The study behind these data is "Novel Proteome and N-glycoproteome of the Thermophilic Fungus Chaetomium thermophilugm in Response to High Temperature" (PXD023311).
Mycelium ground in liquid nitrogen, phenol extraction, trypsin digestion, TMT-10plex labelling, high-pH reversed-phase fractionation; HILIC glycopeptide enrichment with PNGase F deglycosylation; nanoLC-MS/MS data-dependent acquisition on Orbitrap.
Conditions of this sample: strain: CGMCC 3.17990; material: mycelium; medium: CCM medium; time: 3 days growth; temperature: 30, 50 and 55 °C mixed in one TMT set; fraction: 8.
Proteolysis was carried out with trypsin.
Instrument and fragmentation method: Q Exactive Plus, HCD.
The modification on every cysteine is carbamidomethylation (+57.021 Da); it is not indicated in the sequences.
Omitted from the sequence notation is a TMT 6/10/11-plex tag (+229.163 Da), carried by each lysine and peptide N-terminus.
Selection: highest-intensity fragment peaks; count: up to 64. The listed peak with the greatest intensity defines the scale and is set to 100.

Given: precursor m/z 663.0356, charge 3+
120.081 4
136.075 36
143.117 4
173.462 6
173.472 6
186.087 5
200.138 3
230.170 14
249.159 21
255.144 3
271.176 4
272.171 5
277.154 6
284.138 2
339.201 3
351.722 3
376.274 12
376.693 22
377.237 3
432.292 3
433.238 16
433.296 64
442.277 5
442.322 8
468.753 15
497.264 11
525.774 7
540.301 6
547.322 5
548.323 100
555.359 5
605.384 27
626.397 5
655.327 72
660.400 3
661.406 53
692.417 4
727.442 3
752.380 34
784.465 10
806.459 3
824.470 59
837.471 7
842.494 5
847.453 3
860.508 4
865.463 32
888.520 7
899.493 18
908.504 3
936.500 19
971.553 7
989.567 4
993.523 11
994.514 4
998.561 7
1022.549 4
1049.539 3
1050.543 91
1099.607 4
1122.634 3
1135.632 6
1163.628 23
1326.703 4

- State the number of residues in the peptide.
  14 amino acid residues.

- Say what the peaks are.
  {"F immonium": 120.08, "Y immonium": 136.08, "internal AGG": 186.09, "whole tag": 230.17, "internal IY-CO": 249.16, "internal IY": 277.15, "internal PLAG": 339.20, "y1": 376.27, "b1": 377.24, "y2": 433.30, "b2": 540.30, "y3": 548.32, "b3": 655.33, "y4": 661.41, "b4": 752.38, "y5-H2O": 806.46, "y5": 824.47, "a5": 837.47, "b5-H2O": 847.45, "b5": 865.46, "a6": 908.50, "b6": 936.50, "b7": 993.52, "a8": 1022.55, "b8": 1050.54, "y9": 1122.63, "a9": 1135.63, "b9": 1163.63}

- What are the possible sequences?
  - FYDPLAGGIYIDGK	99%

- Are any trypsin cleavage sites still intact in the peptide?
  There are none.

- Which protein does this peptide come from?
  Mating factor A secretion protein STE6-like protein (CTHT_0025690, G0S617, Chaetomium thermophilum), residues 1159 to 1172.

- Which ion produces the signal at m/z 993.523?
  The ion b7 gives the peak at m/z 993.523; it corresponds to the first 7 residues (FYDPLAG), charge 1+.